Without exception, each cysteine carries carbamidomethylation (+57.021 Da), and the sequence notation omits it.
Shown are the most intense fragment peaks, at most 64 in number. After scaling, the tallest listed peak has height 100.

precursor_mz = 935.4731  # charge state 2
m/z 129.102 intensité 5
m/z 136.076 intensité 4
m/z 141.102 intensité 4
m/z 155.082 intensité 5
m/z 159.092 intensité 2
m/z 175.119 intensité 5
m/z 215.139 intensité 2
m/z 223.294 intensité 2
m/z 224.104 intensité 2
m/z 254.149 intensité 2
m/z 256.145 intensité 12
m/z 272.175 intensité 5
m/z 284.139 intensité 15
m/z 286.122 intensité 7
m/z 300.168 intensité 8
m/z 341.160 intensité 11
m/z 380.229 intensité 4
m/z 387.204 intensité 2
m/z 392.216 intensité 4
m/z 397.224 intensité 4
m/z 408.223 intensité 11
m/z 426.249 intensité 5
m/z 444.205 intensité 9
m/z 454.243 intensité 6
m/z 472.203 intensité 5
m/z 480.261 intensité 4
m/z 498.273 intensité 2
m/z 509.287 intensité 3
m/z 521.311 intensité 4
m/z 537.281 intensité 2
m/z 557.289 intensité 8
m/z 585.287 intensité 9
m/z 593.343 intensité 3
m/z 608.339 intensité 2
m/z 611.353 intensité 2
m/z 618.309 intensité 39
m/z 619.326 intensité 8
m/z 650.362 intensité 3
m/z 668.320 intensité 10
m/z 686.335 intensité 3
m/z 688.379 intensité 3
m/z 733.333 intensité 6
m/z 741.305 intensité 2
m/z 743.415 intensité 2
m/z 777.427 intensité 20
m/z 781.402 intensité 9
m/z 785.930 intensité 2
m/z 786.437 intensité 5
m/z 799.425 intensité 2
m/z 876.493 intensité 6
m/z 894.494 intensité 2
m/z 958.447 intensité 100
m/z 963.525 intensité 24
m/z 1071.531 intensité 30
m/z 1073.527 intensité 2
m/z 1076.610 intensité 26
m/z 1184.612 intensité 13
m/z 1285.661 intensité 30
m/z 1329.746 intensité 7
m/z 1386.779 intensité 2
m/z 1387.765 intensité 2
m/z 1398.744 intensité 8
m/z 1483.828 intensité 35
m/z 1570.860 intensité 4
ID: MGPWLTIIPQDPESSAK, probability 99%
Calculated monoisotopic mass: 1868.9342 Da
Mass error: -1.4 ppm
Bond coverage: 9 of 16
Protein: Putative CMP/dCMP deaminase zinc-binding (NVIE_018420, A0A060HKT7)
Precursor neutral mass: 1868.932 Da
Residues whose order the peaks leave open: M1-P3, P9-Q10, P12-E13, S14-K17
Marked peaks: 129.102 y1-H2O | 155.082 internal GP | 159.092 immonium W | 215.139 internal LT | 256.145 internal PW-CO | 272.175 internal WL-CO | 284.139 internal PW | 286.122 b3 | 300.168 internal WL | 341.160 internal GPW | 392.216 y4 | 397.224 internal PWL | 444.205 a4 | 454.243 internal GPWL | 472.203 b4 | 498.273 internal PWLT | 557.289 a5 | 585.287 b5 | 611.353 internal PWLTI | 618.309 y6 | 668.320 b6-H2O | 686.335 b6 | 733.333 y7 | 781.402 b7-H2O | 799.425 b7 | 894.494 b8-H2O | 958.447 y9 | 1071.531 y10 | 1184.612 y11 | 1285.661 y12 | 1398.744 y13

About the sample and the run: Sample: Nitrososphaera viennensis EN76. Sample details: strain: EN76; material: cells; treatment: copper limitation (TETA chelator); time: 13 days; extract: TRIzol protein extract. Cleavage enzyme: trypsin. Analysis was carried out on Q Exactive Plus. Fragments with a clear isotope pattern were recalculated as singly charged ions.